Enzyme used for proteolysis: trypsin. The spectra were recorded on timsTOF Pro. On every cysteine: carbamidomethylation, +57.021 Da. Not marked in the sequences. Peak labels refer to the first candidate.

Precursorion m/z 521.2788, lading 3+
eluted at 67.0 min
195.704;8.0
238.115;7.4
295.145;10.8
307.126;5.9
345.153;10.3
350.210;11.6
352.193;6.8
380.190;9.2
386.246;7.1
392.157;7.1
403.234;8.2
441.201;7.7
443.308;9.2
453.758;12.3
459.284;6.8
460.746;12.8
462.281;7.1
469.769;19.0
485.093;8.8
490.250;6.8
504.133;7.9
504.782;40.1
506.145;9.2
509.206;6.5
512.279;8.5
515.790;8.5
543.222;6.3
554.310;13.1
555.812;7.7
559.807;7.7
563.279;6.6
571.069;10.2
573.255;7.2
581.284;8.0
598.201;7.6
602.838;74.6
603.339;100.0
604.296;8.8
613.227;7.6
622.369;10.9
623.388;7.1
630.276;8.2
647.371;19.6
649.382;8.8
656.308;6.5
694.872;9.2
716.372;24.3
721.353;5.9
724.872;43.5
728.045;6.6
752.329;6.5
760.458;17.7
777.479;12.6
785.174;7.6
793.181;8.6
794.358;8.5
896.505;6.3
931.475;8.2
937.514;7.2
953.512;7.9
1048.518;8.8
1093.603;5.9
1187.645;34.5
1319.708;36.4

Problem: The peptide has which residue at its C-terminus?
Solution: R, that is, arginine.

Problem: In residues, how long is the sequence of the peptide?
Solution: It contains 13 residues.

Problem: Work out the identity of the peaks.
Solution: 460.746 y7-17(2+), 504.782 y8(2+), 554.310 y9(2+), 602.838 y10(2+), 603.339 y10(2+) M+1, 647.371 y5-17, 716.372 y12-17(2+), 724.872 y12(2+), 760.458 y6-17, 777.479 y6, 937.514 y7, 1187.645 y10-17, 1319.708 y11

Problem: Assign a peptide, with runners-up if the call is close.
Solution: {"LEDPVACLHVRPR": 0.99}

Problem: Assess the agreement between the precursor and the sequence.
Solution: The calculated m/z comes out at 521.2804, for an error of -3.1 ppm.

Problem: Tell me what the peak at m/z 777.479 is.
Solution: For m/z 777.479, the assignment is y6: the last 6 residues (LHVRPR), charge 1+.

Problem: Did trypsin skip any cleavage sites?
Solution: It has none.

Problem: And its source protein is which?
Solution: Alpha-2-macroglobulin (LOC106580921, A0A1S3NRT6, Salmo salar), residues 650 to 662 (shared; other genes: 2).